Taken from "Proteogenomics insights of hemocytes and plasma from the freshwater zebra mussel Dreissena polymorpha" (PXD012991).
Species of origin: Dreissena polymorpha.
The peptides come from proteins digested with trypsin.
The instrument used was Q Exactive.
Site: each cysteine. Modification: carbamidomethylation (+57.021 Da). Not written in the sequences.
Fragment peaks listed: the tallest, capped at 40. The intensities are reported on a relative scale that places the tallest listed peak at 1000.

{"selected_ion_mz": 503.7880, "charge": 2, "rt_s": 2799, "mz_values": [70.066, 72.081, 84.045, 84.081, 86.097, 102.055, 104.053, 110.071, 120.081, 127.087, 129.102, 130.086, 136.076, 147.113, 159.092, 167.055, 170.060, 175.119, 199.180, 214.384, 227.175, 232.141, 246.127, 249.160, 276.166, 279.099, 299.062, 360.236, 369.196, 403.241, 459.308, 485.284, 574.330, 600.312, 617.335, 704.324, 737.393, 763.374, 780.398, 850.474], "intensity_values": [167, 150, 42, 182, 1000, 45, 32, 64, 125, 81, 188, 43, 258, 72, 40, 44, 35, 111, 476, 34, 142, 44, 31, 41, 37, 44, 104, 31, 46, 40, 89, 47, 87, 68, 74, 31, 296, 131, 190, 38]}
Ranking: unassigned
Neutral mass: 1005.561 Da